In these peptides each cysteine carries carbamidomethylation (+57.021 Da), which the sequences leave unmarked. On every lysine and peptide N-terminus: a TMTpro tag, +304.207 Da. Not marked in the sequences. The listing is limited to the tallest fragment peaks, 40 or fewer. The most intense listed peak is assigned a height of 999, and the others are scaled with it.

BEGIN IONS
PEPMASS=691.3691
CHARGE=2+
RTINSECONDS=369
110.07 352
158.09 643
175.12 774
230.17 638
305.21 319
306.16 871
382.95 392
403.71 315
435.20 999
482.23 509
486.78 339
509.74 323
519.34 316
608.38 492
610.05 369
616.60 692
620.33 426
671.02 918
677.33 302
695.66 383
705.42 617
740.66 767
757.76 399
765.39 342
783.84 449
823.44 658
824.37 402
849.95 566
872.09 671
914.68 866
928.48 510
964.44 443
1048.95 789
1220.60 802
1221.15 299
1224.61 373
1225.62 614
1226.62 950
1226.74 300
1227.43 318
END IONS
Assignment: ITGELEEMR (confident)
Modified residues: only the fixed ones; Formula: C52[13C]7H101N13[15N]2O20S; Error: -0.5 ppm; Protein match: Nesprin-3 (SYNE3, Q6ZMZ3); Protein positions: 298-306; Taxon: Homo sapiens; Residues whose order the peaks leave open: G3-E4, L5-E6
Identified fragments: 435.20 = y3, 306.16 = y2, 175.12 = y1, 158.09 = y1-NH3, 705.42 = b4, 964.44 = y8, 305.21 = cleaved tag, 519.34 = b2, 677.33 = y5

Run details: Source organism: Homo sapiens. The protease here was trypsin. Mass spectrometer Orbitrap Astral, fragmentation HCD.